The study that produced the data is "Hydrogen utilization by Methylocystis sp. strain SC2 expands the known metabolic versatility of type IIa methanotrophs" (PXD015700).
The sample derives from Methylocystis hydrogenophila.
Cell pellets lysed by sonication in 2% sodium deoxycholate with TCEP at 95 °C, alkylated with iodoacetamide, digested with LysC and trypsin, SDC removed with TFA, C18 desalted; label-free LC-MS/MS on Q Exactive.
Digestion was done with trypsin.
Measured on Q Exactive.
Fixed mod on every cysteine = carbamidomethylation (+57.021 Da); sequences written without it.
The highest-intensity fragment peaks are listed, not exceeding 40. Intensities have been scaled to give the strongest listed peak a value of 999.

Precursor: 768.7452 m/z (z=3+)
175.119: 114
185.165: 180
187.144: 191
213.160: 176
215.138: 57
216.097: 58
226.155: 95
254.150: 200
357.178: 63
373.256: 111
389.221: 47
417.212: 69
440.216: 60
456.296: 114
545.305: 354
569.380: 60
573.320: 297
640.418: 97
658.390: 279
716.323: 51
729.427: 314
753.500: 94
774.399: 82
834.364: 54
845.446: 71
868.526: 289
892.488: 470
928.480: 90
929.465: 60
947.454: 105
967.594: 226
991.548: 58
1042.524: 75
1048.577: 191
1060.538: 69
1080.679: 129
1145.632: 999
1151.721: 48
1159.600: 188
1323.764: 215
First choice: IVIDEGFATNVPGVYAIGDVVR - 99%
Formula: C105H166N26O32; Monoisotopic mass: 2303.2161 Da; Intensity explained: 69%; From protein: Dihydrolipoyl dehydrogenase (EHO51_02715, A0A3G8M234); Position in protein: 303-324
Annotation:
| m/z | ion |
|---|---|
| 175.119 | y(1) |
| 373.256 | y(3) |
| 545.305 | y(5) |
| 658.390 | y(6) |
| 729.427 | y(7) |
| 892.488 | y(8) |
| 991.548 | y(9) |
| 1048.577 | y(10) |
| 1145.632 | y(11) |
| 573.320 | y(11) 2+ |
| 213.160 | b(2) |
| 774.399 | b(7) |
| 845.446 | b(8) |
| 1060.538 | b(10) |
| 1159.600 | b(11) |
| 928.480 | b(9)-H2O |
| 1042.524 | b(10)-H2O |
| 185.165 | a(2) |
| 216.097 | internal TN |
| 254.150 | internal VPG |
| 357.178 | internal AIGD |
| 417.212 | internal PGVY |